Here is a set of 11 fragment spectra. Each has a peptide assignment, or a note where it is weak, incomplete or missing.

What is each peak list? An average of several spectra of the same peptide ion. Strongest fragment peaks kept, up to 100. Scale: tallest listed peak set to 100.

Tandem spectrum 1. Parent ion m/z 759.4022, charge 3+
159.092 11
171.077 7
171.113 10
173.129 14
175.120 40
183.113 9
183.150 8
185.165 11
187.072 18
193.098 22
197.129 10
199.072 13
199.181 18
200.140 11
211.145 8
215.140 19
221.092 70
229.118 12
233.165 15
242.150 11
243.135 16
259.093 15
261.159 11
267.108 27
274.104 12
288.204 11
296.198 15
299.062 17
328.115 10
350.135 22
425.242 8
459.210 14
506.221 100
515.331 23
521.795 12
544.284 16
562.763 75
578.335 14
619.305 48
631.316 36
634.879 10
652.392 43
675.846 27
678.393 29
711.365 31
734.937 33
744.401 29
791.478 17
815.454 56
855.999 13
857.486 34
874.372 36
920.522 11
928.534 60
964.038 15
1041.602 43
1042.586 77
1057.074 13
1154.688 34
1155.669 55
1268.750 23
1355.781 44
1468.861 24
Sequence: YGESEEILSLLNLYHNLLR
ID confidence: almost certain, 99%
Annotated peaks:
m/z 175.120: y1
m/z 187.072: int GE
m/z 193.098: a2
m/z 215.140: int EI-CO
m/z 221.092: b2
m/z 243.135: int EI
m/z 259.093: int EE
m/z 274.104: int GES
m/z 288.204: y2
m/z 350.135: b3
m/z 459.210: int SEEI
m/z 515.331: y4
m/z 521.795: y8++
m/z 578.335: y9++
m/z 634.879: y10++
m/z 652.392: y5
m/z 678.393: y11++
m/z 734.937: y12++
m/z 791.478: y13++
m/z 815.454: y6
m/z 855.999: y14++
m/z 920.522: y15++
m/z 928.534: y7
m/z 964.038: y16++
m/z 1042.586: y8
m/z 1057.074: y18++
m/z 1155.669: y9
m/z 1268.750: y10
m/z 1355.781: y11
m/z 1468.861: y12

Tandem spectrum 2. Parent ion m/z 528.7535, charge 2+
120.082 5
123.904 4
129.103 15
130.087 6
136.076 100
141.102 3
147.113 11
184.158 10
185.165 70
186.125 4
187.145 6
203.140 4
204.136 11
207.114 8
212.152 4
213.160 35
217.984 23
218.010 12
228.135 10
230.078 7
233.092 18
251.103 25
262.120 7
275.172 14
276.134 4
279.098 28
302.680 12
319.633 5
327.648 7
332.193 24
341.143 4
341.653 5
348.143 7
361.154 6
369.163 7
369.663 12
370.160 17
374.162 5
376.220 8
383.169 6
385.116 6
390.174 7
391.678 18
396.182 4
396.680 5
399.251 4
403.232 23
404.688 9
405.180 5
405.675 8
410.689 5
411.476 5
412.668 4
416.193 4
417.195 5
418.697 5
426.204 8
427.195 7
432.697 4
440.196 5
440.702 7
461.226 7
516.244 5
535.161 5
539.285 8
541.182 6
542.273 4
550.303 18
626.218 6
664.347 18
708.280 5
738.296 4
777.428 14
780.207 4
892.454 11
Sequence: YDLN(deam)FAGAGK
ID confidence: almost certain, 99%
Annotated peaks:
m/z 120.082: F immonium
m/z 129.103: y1-H2O
m/z 130.087: y1-NH3
m/z 136.076: Y immonium
m/z 147.113: y1
m/z 186.125: y2-H2O
m/z 204.136: y2
m/z 251.103: a2
m/z 275.172: y3
m/z 276.134: int FAG
m/z 279.098: b2
m/z 332.193: y4
m/z 403.232: y5
m/z 550.303: y6
m/z 708.280: b6-NH3

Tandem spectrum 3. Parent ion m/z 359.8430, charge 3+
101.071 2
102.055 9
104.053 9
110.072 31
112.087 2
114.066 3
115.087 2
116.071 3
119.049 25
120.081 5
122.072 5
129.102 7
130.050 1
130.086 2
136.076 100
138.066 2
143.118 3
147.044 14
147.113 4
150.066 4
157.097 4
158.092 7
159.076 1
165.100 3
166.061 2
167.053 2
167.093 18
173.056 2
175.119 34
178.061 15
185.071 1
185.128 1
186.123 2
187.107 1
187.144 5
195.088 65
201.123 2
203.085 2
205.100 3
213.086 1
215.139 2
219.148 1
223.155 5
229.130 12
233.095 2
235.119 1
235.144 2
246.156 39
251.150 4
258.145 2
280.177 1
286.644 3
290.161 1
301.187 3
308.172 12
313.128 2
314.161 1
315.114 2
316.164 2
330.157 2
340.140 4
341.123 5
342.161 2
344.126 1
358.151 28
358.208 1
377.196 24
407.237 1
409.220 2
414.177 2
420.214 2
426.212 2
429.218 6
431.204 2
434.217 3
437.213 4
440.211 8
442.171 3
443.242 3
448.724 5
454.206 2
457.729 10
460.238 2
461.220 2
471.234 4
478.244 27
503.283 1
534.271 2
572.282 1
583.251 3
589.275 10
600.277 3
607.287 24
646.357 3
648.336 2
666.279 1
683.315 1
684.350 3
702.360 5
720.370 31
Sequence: YGHIETMAR
ID confidence: almost certain, 99%
Annotated peaks:
m/z 102.055: E immonium
m/z 104.053: M immonium
m/z 110.072: H immonium
m/z 112.087: R-NH3 immonium
m/z 136.076: Y immonium
m/z 158.092: y1-NH3
m/z 167.093: int GH-CO
m/z 175.119: y1
m/z 195.088: int GH
m/z 203.085: int MA
m/z 205.100: int TM-CO
m/z 223.155: int HI-CO
m/z 229.130: y2-NH3
m/z 233.095: int TM
m/z 246.156: y2
m/z 251.150: int HI
m/z 308.172: int GHI
m/z 330.157: a3
m/z 340.140: b3-H2O
m/z 342.161: b6-H2O++
m/z 358.151: b3
m/z 377.196: y3
m/z 420.214: y7-H2O++
m/z 429.218: y7++
m/z 437.213: int GHIE
m/z 443.242: a4
m/z 448.724: y8-H2O++
m/z 457.729: y8++
m/z 460.238: y4-H2O
m/z 461.220: y4-NH3
m/z 471.234: b4
m/z 478.244: y4
m/z 572.282: a5
m/z 589.275: y5-H2O
m/z 600.277: b5
m/z 607.287: y5
m/z 683.315: b6-H2O
m/z 702.360: y6-H2O
m/z 720.370: y6

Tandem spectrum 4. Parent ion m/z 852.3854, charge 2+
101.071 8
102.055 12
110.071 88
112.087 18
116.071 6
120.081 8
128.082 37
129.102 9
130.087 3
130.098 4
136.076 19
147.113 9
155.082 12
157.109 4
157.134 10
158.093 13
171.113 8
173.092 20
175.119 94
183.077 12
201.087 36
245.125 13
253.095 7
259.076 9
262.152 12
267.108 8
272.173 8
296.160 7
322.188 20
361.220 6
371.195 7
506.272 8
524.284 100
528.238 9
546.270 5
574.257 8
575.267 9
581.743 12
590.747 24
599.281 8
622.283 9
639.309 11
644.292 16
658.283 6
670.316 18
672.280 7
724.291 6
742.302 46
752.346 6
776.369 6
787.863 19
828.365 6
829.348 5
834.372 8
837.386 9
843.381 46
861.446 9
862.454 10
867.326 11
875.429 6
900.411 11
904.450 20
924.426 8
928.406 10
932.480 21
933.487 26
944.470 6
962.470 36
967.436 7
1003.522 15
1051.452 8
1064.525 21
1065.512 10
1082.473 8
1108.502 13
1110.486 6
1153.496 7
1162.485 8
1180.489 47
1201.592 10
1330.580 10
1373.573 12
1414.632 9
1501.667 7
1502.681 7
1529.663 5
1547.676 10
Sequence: EAIGYADSVHDYVSR with a sodium ion in place of a proton (+21.982 Da) (unlocalised)
ID confidence: almost certain, 99%
Annotated peaks:
m/z 102.055: a1
m/z 110.071: H immonium
m/z 112.087: R-NH3 immonium
m/z 136.076: Y immonium
m/z 157.109: y1-H2O
m/z 158.093: y1-NH3
m/z 171.113: int IG
m/z 173.092: a2
m/z 175.119: y1
m/z 183.077: b2-H2O
m/z 201.087: b2
m/z 245.125: y2-NH3
m/z 253.095: int HD
m/z 262.152: y2
m/z 296.160: b3-H2O
m/z 361.220: y3
m/z 371.195: b4
m/z 506.272: y4-H2O
m/z 524.284: y4
m/z 581.743: b11-H2O++
m/z 590.747: b11++
m/z 622.283: y5-NH3
m/z 639.309: y5
m/z 658.283: y11-H2O++
m/z 672.280: b12++
m/z 724.291: b7-H2O
m/z 742.302: b7
m/z 752.346: y13++
m/z 776.369: y6
m/z 787.863: y14++
m/z 843.381: p-H2O++
m/z 900.411: a9
m/z 928.406: b9
m/z 962.470: y8
m/z 1153.496: y10-NH3
m/z 1162.485: b11-H2O
m/z 1180.489: b11
m/z 1373.573: y12-NH3
m/z 1501.667: a14
m/z 1502.681: a14 isotope
m/z 1529.663: b14

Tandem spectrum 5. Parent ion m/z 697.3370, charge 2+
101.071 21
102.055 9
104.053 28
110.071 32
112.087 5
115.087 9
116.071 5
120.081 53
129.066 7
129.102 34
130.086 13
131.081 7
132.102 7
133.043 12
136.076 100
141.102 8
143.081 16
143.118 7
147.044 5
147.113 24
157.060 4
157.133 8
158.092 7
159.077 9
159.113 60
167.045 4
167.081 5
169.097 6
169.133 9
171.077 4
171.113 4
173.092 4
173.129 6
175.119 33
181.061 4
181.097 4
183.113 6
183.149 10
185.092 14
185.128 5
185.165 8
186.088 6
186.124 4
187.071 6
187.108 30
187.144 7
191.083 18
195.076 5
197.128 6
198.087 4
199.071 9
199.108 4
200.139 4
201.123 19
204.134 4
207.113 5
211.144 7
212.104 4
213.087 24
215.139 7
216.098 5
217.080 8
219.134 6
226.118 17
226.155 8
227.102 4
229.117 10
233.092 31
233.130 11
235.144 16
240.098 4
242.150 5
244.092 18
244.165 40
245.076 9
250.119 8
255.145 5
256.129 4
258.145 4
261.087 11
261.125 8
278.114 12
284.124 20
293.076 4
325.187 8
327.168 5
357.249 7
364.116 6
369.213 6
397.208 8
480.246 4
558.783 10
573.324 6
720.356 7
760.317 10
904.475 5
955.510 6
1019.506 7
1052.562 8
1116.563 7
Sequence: YNPDALM(ox)TDLPK
ID confidence: almost certain, 99%
Annotated peaks:
m/z 104.053: M immonium
m/z 129.102: y1-H2O
m/z 130.086: y1-NH3
m/z 136.076: Y immonium
m/z 147.113: y1
m/z 226.155: y2-H2O
m/z 244.165: y2
m/z 250.119: a2
m/z 261.087: b2-NH3
m/z 278.114: b2
m/z 284.124: int PDA
m/z 357.249: y3
m/z 364.116: int M(ox)TD
m/z 397.208: int PDAL
m/z 558.783: y10++
m/z 573.324: y5
m/z 720.356: y6
m/z 904.475: y8
m/z 955.510: y9-CH4SO
m/z 1019.506: y9
m/z 1052.562: y10-CH4SO
m/z 1116.563: y10

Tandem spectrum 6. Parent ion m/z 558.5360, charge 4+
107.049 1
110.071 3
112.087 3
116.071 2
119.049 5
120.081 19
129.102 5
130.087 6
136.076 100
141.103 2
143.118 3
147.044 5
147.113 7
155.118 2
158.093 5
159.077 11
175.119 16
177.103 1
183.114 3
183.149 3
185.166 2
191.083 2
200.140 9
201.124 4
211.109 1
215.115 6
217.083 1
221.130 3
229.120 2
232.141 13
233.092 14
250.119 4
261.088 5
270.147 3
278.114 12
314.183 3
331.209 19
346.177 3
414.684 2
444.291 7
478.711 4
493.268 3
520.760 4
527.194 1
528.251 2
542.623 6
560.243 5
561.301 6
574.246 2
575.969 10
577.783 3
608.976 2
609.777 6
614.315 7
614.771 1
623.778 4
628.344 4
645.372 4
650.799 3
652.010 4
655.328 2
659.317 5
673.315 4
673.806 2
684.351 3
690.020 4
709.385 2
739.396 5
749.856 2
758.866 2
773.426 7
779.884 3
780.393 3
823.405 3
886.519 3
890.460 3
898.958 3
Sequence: YNIDTFGLNAVVIGASNIVGR, carrying a potassium ion in place of a proton (+37.956 Da) at an undetermined site
ID confidence: highly likely, 90%
Annotated peaks:
m/z 112.087: R-NH3 immonium
m/z 120.081: F immonium
m/z 136.076: Y immonium
m/z 158.093: y1-NH3
m/z 159.077: int AS
m/z 175.119: y1
m/z 215.115: y2-NH3
m/z 232.141: y2
m/z 250.119: a2
m/z 261.088: b2-NH3
m/z 278.114: b2
m/z 314.183: y3-NH3
m/z 331.209: y3
m/z 444.291: y4
m/z 628.344: y6-NH3
m/z 645.372: y6
m/z 773.426: y8
m/z 886.519: y9

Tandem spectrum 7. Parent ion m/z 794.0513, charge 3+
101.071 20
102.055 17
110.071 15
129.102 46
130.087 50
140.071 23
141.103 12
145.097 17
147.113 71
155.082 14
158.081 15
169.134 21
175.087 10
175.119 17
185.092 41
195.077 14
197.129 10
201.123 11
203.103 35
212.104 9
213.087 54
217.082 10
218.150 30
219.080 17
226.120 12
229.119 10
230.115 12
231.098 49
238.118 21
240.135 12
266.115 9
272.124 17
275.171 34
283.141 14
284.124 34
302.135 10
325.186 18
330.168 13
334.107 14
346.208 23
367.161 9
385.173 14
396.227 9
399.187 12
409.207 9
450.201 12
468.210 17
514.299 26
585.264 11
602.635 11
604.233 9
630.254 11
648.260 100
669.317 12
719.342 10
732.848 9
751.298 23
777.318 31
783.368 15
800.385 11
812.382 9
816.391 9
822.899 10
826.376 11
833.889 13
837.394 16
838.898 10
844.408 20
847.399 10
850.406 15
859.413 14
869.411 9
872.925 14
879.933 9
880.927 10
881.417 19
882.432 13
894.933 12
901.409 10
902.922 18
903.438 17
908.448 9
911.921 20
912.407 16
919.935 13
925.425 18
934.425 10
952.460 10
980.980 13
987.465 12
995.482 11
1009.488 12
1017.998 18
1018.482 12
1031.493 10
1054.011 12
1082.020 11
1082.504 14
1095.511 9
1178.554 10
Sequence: ETATTAPVQTASPAQTTATPAAGAK, carrying a potassium ion in place of a proton (+37.956 Da) at an undetermined site
ID confidence: about even, 60%
Annotated peaks:
m/z 101.071: Q immonium
m/z 129.102: y1-H2O
m/z 130.087: y1-NH3
m/z 147.113: y1
m/z 201.123: y2-NH3
m/z 218.150: y2
m/z 275.171: y3
m/z 346.208: y4
m/z 514.299: y6

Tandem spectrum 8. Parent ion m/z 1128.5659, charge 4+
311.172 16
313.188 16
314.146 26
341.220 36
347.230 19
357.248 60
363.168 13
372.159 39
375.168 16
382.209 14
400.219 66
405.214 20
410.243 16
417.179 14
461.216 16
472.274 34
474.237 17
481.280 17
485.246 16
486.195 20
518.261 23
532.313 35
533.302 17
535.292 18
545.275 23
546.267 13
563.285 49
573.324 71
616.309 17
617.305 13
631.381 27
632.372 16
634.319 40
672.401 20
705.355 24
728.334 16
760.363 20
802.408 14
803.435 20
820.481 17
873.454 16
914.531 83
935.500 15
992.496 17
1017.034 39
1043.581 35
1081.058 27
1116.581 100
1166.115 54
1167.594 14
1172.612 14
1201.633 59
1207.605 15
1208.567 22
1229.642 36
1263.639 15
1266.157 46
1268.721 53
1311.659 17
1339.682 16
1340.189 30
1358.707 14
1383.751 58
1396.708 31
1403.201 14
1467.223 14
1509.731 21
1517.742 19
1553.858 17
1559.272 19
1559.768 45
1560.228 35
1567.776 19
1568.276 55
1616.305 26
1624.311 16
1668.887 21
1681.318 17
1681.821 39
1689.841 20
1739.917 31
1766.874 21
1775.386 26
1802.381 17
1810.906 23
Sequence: YN(deam)ATRVGSLGWAN(deam)KAQNFEAVAQYQFDFGLRPSLAYLQSK
ID confidence: less likely, 20%
Competing matches: YNATRVGSLGWAN(deam)KAQN(deam)FEAVAQYQFDFGLRPSLAYLQSK (less likely, 20%); YN(deam)ATRVGSLGWANKAQN(deam)FEAVAQYQFDFGLRPSLAYLQSK (less likely, 10%)
Annotated peaks (first sequence):
m/z 314.146: int AQN
m/z 363.168: int AQY
m/z 405.214: int YLQ
m/z 461.216: int AQNF
m/z 573.324: y10-NH3++
m/z 935.500: y16++
m/z 1017.034: y17++
m/z 1081.058: y18++
m/z 1116.581: y19++
m/z 1166.115: y20++
m/z 1201.633: y21++
m/z 1266.157: y22++
m/z 1339.682: y23++
m/z 1340.189: y23++ isotope
m/z 1396.708: y24++

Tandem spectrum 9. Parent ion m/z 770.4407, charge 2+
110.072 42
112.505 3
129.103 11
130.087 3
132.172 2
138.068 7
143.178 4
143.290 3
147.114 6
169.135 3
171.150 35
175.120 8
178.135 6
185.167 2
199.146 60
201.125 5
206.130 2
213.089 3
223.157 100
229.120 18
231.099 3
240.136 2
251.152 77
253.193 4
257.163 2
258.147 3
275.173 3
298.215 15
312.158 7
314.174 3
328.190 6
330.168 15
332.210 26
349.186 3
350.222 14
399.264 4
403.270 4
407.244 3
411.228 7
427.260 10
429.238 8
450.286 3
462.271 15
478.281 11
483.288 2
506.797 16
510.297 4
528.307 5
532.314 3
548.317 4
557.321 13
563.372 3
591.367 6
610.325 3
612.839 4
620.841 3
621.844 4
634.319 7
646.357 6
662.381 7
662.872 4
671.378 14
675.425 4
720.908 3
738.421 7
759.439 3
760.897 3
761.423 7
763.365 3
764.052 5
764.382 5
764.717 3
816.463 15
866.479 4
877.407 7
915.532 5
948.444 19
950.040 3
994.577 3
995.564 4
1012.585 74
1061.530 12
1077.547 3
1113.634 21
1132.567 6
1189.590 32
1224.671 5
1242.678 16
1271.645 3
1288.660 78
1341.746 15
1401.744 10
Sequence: VVVETPVGLNEKQK
ID confidence: almost certain, 99%
Annotated peaks:
m/z 129.103: y1-H2O
m/z 130.087: y1-NH3
m/z 147.114: y1
m/z 171.150: a2
m/z 199.146: b2
m/z 257.163: y2-H2O
m/z 258.147: y2-NH3
m/z 275.173: y2
m/z 298.215: b3
m/z 312.158: int VET-H2O
m/z 328.190: int VVE
m/z 330.168: int VET
m/z 399.264: a4
m/z 403.270: y3
m/z 427.260: b4
m/z 429.238: int VVET
m/z 506.797: y9++
m/z 510.297: b5-H2O
m/z 528.307: b5
m/z 532.314: y4
m/z 548.317: y10-H2O++
m/z 557.321: y10++
m/z 610.325: int PVGLNE
m/z 612.839: y11-H2O++
m/z 621.844: y11++
m/z 646.357: y5
m/z 671.378: y12++
m/z 720.908: y13++
m/z 759.439: y6
m/z 816.463: y7
m/z 915.532: y8
m/z 994.577: y9-H2O
m/z 995.564: y9-NH3
m/z 1012.585: y9
m/z 1113.634: y10
m/z 1224.671: y11-H2O
m/z 1242.678: y11
m/z 1341.746: y12

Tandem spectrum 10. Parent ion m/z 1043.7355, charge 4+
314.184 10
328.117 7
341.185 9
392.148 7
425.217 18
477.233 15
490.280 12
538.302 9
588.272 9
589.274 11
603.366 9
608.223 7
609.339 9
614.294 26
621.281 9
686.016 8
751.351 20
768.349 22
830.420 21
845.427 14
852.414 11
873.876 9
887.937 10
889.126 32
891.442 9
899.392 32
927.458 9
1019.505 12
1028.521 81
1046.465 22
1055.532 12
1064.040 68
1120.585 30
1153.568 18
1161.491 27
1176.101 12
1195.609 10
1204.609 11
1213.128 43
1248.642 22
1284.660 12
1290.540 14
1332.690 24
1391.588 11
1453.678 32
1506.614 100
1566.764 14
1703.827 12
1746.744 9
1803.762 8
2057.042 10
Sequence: YRDWFMFDETDP(ox)AGGQIAPALAHIGQDSTTLHHSDQK
ID confidence: almost certain, 99%
Annotated peaks:
m/z 392.148: int FDE
m/z 477.233: y4
m/z 490.280: int PALAH
m/z 603.366: int PALAHI
m/z 614.294: y5
m/z 621.281: b4
m/z 686.016: y19+++
m/z 751.351: y6
m/z 768.349: b5
m/z 852.414: y15++
m/z 887.937: y16++
m/z 899.392: b6
m/z 1019.505: y19-H2O++
m/z 1028.521: y19++
m/z 1046.465: b7
m/z 1055.532: y20-NH3++
m/z 1064.040: y20++
m/z 1120.585: y21++
m/z 1153.568: y10
m/z 1161.491: b8
m/z 1176.101: y22-NH3++
m/z 1204.609: y23-NH3++
m/z 1213.128: y23++
m/z 1290.540: b9
m/z 1391.588: b10
m/z 1453.678: y13
m/z 1506.614: b11
m/z 1566.764: y14
m/z 1703.827: y15

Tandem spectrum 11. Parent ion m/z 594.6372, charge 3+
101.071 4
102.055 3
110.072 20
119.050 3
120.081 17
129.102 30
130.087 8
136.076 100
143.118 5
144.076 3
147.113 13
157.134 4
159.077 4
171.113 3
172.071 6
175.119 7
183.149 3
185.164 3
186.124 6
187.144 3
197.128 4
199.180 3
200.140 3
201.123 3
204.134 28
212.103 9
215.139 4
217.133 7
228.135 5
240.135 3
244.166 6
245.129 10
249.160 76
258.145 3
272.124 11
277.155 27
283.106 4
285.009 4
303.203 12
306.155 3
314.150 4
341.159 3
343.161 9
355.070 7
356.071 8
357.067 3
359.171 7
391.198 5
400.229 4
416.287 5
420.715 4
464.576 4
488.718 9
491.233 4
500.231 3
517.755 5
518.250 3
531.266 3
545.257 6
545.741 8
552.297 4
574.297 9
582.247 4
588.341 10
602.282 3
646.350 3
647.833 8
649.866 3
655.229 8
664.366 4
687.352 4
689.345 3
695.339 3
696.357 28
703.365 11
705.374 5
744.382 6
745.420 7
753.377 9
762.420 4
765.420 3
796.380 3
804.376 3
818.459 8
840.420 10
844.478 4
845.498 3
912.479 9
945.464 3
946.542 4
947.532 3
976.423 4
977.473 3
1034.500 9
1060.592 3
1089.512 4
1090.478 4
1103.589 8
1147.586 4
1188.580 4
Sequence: YLNPFIGHHN(deam)GDIVGK
ID confidence: almost certain, 99%
Annotated peaks:
m/z 110.072: H immonium
m/z 120.081: F immonium
m/z 129.102: y1-H2O
m/z 130.087: y1-NH3
m/z 136.076: Y immonium
m/z 143.118: int IG-CO
m/z 147.113: y1
m/z 171.113: int IG
m/z 186.124: y2-H2O
m/z 200.140: int LN-CO
m/z 204.134: y2
m/z 212.103: int NP
m/z 217.133: int PF-CO
m/z 228.135: int LN
m/z 245.129: int PF
m/z 249.160: a2
m/z 277.155: b2
m/z 303.203: y3
m/z 359.171: int NPF
m/z 391.198: b3
m/z 416.287: y4
m/z 420.715: y8++
m/z 464.576: y13+++
m/z 517.755: y10++
m/z 518.250: y10++ isotope
m/z 531.266: b9-H2O++
m/z 552.297: int PFIGH
m/z 574.297: y11++
m/z 588.341: y6
m/z 647.833: y12++
m/z 687.352: y13-H2O++
m/z 689.345: int PFIGHH
m/z 696.357: y13++
m/z 703.365: y7
m/z 753.377: y14++
m/z 840.420: y8
m/z 977.473: y9
m/z 1034.500: y10
m/z 1147.586: y11

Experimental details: The specimen is from Escherichia coli. MS2 fragmentation method: HCD.